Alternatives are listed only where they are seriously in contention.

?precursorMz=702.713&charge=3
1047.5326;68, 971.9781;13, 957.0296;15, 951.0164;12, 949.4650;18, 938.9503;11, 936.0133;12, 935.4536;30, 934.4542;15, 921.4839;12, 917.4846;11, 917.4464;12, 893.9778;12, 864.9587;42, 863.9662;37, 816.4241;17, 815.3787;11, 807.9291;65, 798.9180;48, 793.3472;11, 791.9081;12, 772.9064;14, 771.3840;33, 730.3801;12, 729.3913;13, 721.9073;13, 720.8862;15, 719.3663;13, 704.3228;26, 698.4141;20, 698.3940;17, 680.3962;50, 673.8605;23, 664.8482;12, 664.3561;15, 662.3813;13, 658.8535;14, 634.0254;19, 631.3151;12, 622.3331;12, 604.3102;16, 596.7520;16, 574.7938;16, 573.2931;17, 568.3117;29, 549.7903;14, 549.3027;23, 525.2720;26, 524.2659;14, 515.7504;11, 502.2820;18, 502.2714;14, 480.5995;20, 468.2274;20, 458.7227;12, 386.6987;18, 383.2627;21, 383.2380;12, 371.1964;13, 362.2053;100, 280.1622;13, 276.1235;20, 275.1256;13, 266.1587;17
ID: HHGPQTLYLPVTLSSIPVF
Posterior probability: 99%
Mods: none | Elemental formula: C100H152N24O26 | Theoretical neutral mass: 2105.1310 Da | Bond coverage: 10 of 18 | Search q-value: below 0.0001 | Protein's organism: Homo sapiens
What each peak is:
362.2053,y3
1047.5326,b9
863.9662,b16-H2O++
771.3840,b7
816.4241,b15++
934.4542,b8
720.8862,b13-NH3++
772.9064,b14++
524.2659,b9++
275.1256,b2
729.3913,b13++
458.7227,b8-H2O++
921.4839,b17++
622.3331,b11++
515.7504,b9-NH3++

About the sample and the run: Organism of origin: Homo sapiens. The peptides come from proteins digested with trypsin. Which instrument? autoflex.